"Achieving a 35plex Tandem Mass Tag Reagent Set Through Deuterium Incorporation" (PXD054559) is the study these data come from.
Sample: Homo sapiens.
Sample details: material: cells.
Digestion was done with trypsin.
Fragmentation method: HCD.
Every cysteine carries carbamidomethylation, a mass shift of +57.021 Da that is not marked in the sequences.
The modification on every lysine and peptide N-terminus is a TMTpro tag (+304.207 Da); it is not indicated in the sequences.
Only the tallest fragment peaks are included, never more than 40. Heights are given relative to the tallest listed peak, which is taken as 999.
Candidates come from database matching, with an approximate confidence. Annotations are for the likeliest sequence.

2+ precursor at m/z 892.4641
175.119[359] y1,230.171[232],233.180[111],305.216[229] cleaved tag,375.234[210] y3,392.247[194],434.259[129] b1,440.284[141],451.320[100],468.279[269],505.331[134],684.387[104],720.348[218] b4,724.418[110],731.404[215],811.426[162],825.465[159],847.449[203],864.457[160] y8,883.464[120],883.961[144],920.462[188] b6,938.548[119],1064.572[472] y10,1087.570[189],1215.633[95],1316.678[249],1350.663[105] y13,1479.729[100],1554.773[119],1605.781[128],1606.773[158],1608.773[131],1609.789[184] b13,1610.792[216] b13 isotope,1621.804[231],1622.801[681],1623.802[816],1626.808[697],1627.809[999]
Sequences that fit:
- ENGDLSPFSGTSLR, probability 90%
Modified residues: only the fixed ones
Mass error: +3.6 ppm
Bonds covered: 5 of 13
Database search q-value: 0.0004
Source protein: 1-phosphatidylinositol 4,5-bisphosphate phosphodiesterase gamma-1 (PLCG1, P19174)
Position in protein: 1216-1229
Observed mass: 1782.914 Da
Order taken from the database: N2-D4, L5-S6, P7-T11, S12-L13
Probable co-eluting peptide: YTQGGLENLELSR/2 at m/z 892.48, with 731.404 [y6], 811.426 [b5], 1087.570 [y10], 1215.633 [y11], 1316.678 [y12]